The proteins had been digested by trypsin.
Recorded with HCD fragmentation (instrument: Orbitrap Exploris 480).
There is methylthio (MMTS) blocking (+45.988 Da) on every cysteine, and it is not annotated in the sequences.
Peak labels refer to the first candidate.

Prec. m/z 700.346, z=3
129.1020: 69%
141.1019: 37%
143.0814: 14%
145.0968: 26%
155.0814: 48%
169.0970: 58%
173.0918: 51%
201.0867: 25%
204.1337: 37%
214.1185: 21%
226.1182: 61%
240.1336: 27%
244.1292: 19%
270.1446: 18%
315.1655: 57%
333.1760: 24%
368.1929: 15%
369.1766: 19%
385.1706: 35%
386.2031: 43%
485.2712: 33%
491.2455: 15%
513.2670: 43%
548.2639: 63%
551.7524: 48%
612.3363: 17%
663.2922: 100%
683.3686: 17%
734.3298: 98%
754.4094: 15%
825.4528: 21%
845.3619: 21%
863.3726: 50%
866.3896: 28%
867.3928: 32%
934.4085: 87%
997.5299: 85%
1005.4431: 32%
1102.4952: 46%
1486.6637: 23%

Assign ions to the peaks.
{"y1-18": 129.1020, "PA-28 internal": 141.1019, "AA internal": 143.0814, "a2": 145.0968, "b2-18": 155.0814, "PA internal": 169.0970, "b2": 173.0918, "AE internal": 201.0867, "y2": 204.1337, "AAA internal": 214.1185, "b3-18": 226.1182, "PAA internal": 240.1336, "b3": 244.1292, "b4": 315.1655, "y3": 333.1760, "b5-18": 368.1929, "AEPA internal": 369.1766, "PSAE internal": 385.1706, "b5": 386.2031, "b6": 485.2712, "y5": 491.2455, "y6": 548.2639, "y12^2": 551.7524, "y7": 663.2922, "y8": 734.3298, "y9-18": 845.3619, "y9": 863.3726, "y10": 934.4085, "b11": 997.5299, "y11": 1005.4431, "y12": 1102.4952, "y16": 1486.6637}

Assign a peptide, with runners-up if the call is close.
ATAAAVKPSAEPAAEAN(deam)GSAEGK
Confidence in the match: 0.99

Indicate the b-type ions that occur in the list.
b2, b3, b4, b5, b6 and b11.

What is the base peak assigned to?
That's y7 at m/z 663.2922, in other words the last 7 residues (NGSAEGK), charge 1+.